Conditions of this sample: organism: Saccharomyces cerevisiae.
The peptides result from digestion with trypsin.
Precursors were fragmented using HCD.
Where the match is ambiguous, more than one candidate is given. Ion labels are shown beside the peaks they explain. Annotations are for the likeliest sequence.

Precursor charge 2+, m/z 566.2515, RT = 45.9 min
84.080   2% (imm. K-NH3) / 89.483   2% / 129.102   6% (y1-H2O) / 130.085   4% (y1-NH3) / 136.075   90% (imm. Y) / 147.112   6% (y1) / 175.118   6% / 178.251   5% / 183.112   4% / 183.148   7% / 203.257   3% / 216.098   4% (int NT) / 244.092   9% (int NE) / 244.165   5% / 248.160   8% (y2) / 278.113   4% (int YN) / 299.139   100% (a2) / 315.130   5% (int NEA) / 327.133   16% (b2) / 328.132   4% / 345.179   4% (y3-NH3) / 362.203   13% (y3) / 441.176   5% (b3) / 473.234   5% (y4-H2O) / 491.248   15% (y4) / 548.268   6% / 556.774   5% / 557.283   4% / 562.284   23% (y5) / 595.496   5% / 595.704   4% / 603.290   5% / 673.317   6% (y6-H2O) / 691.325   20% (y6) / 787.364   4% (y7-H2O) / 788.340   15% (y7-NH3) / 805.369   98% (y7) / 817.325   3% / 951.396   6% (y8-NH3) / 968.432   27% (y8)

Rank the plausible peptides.
YYNEAENTK
Conf.: high
Close rivals: none close

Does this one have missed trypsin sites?
Count: 0.

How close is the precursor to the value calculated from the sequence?
Referenced to the computed m/z of 566.2513, the error is +0.4 ppm.

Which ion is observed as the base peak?
m/z 299.139, ion a2, the first 2 residues (YY), charge 1+, minus CO.

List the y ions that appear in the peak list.
y1, y2, y3, y4, y5, y6, y7 and y8.